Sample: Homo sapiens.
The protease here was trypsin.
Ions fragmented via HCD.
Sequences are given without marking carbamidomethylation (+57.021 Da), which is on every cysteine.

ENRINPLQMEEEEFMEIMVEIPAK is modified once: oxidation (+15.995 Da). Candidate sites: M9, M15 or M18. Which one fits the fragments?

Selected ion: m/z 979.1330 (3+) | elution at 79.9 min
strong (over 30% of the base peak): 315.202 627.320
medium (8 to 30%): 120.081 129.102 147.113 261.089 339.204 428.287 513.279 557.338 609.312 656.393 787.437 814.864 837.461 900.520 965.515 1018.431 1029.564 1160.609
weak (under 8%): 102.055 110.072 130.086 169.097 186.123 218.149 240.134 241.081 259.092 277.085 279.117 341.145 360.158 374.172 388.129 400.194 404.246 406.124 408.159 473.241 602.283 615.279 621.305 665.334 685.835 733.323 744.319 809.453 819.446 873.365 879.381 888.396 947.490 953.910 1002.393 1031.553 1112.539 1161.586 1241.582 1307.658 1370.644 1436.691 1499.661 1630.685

Site: M9. Peptide: ENRINPLQM(ox)EEEEFMEIMVEIPAK. The ion evidence from b13^2 at 814.864, y10 at 1160.609 and y11 at 1307.658 matches a modified M9 and not a modification on M15. The site that agrees with y7 at 787.437, y8 at 900.520 and y9 at 1029.564 is M9 and not M18.

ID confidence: confident
What each peak is:
m/z 102.055: a1
m/z 120.081: Imm-F
m/z 129.102: y1-H2O
m/z 130.086: y1-NH3
m/z 147.113: y1
m/z 169.097: internal PA
m/z 218.149: y2
m/z 241.081: internal EE-H2O
m/z 259.092: internal EE
m/z 261.089: internal ME
m/z 277.085: internal M(ox)E
m/z 279.117: internal FM
m/z 315.202: y3
m/z 339.204: internal PLQ
m/z 360.158: internal MVE
m/z 374.172: internal MEI
m/z 400.194: b3
m/z 408.159: internal EFM
m/z 428.287: y4
m/z 473.241: internal EIMV
m/z 513.279: b4
m/z 557.338: y5
m/z 609.312: b5-H2O
m/z 615.279: internal PLQM(ox)E
m/z 621.305: b10^2
m/z 627.320: b5
m/z 656.393: y6
m/z 685.835: b11^2
m/z 744.319: internal PLQM(ox)EE
m/z 787.437: y7
m/z 814.864: b13^2
m/z 819.446: b7-H2O
m/z 837.461: b7
m/z 879.381: b14-H2O^2
m/z 888.396: b14^2
m/z 900.520: y8
m/z 947.490: b8-H2O
m/z 953.910: b15^2
m/z 965.515: b8
m/z 1018.431: b16^2
m/z 1029.564: y9
m/z 1112.539: b9
m/z 1160.609: y10
m/z 1241.582: b10
m/z 1307.658: y11
m/z 1370.644: b11
m/z 1436.691: y12
m/z 1499.661: b12